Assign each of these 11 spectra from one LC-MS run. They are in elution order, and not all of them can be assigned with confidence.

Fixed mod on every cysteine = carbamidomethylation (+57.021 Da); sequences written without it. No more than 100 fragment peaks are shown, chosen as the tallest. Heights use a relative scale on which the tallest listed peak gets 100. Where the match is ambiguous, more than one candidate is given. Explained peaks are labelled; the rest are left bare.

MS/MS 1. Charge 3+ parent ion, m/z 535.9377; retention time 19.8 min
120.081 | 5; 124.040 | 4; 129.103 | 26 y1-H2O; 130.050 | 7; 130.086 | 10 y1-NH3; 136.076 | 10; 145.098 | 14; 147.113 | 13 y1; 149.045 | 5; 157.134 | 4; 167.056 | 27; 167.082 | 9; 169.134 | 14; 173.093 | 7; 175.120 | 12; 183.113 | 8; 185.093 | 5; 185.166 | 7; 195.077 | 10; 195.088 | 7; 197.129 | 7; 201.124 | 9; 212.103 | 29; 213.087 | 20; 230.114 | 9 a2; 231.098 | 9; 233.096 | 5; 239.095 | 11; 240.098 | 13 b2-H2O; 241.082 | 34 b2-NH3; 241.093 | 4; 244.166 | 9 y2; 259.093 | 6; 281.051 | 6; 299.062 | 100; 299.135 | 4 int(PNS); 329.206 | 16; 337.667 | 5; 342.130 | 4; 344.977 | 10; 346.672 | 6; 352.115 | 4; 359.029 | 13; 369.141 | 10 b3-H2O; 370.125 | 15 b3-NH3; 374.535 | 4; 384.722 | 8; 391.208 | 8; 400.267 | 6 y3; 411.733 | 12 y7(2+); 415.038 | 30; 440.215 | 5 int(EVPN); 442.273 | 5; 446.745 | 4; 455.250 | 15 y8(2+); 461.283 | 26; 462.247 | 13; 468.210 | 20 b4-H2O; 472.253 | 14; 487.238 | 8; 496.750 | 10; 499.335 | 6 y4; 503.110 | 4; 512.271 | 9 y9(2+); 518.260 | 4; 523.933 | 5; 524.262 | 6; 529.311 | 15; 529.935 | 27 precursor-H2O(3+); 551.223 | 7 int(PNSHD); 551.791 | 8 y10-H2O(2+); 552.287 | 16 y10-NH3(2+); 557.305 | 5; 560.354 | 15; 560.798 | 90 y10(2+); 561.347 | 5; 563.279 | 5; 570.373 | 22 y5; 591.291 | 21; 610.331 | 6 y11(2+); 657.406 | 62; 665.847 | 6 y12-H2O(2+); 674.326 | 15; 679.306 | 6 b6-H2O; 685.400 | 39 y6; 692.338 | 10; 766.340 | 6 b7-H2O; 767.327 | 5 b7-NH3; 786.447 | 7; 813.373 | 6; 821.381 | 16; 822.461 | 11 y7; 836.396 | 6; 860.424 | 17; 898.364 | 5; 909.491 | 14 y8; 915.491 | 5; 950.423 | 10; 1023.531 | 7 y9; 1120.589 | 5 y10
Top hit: QEEVPNSHDAVRPK, very high

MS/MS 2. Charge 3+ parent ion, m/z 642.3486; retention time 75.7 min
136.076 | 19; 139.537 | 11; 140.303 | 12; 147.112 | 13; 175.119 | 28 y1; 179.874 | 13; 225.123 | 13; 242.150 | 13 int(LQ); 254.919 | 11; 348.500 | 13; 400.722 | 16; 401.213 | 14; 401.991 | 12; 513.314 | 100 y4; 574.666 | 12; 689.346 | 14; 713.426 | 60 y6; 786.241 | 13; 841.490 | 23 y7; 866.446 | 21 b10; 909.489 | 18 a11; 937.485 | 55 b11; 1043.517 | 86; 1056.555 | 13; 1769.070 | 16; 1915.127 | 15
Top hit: LGGPRGEAAGAFQSIPLQR, high

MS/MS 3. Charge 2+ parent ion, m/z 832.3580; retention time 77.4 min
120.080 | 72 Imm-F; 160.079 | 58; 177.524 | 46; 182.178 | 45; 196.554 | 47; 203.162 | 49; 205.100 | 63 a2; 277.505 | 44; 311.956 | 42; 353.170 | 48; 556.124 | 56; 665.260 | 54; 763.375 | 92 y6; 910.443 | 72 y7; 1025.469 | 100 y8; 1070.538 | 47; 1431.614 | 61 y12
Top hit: MTGSDFDFAEMERK, high

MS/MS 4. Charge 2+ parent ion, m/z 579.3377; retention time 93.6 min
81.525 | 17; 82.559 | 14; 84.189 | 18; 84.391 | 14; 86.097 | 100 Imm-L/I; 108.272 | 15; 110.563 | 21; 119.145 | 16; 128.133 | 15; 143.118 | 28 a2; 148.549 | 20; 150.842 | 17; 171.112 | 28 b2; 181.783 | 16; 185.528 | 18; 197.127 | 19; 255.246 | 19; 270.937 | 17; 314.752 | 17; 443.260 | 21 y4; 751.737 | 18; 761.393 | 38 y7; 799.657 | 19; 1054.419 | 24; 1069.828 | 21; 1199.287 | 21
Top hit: GILLFGNPAQK, high

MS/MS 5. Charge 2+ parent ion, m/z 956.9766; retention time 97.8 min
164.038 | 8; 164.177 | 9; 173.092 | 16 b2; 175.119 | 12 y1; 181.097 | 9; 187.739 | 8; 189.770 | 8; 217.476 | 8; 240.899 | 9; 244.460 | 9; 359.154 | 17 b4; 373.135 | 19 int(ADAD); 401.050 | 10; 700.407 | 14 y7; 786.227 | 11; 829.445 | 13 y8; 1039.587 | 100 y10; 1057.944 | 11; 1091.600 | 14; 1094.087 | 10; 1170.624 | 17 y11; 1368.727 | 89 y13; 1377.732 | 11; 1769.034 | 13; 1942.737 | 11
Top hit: TADADAPTMPLEGAVQAVR, high

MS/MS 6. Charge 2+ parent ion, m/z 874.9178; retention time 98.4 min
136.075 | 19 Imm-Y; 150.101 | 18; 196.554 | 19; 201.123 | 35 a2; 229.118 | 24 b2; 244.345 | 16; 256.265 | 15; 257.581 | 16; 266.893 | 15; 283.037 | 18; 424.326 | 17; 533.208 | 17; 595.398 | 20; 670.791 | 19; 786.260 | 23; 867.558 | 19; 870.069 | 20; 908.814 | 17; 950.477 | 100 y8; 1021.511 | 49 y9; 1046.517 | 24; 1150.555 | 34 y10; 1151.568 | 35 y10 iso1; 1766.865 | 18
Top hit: DLQNQEAPEAMAYLR, high

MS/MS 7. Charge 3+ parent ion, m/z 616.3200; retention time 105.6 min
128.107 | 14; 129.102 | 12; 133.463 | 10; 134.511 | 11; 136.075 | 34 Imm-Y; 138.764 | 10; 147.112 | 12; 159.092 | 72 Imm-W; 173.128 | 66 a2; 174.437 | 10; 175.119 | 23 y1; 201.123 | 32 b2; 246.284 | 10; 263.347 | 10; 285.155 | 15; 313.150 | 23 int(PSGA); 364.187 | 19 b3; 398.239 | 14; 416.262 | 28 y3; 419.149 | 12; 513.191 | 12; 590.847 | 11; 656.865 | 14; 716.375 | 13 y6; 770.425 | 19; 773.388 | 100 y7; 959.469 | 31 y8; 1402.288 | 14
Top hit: TVYVPSGALWGGQDIQR, high

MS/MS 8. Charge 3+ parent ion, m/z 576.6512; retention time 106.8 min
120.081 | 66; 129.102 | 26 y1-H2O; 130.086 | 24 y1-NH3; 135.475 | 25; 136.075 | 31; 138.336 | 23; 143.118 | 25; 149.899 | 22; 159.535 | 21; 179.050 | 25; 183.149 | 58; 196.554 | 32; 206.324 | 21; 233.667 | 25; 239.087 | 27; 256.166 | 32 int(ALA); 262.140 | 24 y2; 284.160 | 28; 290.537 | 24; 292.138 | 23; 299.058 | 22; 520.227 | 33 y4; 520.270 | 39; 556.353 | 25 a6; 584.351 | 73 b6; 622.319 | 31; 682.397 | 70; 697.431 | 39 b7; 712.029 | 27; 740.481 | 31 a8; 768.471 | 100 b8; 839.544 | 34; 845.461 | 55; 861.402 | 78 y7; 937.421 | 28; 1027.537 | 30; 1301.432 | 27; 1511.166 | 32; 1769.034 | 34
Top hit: RGIVSALAVPLMEEDK, high

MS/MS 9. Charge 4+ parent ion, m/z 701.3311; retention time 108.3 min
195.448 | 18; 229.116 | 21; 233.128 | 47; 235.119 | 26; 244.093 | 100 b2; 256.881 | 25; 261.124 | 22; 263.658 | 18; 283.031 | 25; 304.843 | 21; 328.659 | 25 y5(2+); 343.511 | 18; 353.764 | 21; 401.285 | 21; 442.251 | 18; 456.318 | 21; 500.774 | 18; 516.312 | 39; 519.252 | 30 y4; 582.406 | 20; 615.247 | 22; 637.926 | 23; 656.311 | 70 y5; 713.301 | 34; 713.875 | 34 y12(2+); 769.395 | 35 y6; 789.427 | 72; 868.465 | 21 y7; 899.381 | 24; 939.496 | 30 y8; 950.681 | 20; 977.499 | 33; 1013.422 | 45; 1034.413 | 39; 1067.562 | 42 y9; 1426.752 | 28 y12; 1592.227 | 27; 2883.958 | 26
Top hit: DQVSFEDRHMMPYVQAVIHESQR, high

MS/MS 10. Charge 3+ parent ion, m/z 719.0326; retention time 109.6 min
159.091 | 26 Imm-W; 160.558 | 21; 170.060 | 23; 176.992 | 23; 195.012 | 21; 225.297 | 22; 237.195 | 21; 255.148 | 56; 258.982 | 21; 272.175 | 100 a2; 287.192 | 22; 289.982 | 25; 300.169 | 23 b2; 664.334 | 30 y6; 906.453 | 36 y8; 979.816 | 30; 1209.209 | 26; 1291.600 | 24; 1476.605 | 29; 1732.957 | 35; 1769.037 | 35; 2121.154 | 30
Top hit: WLADQGHSVVGVEISEMAVK, low

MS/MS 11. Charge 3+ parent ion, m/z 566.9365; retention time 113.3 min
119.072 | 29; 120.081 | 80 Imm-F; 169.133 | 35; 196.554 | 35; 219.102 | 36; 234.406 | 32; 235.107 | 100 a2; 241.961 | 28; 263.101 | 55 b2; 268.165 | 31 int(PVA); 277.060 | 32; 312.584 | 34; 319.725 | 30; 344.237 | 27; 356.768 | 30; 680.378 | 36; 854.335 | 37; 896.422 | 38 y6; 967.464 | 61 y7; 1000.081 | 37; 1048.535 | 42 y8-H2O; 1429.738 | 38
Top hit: DFLCPVAWYEDRK, high

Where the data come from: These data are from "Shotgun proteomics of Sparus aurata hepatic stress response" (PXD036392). Derived from Sparus aurata. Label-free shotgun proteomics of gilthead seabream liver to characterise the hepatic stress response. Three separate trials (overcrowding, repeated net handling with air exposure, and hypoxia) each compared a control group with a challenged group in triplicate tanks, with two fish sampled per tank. Experimental condition: material: liver; trial: overcrowding; time: 54 days. The protease used was trypsin. Instrument of acquisition: Q Exactive.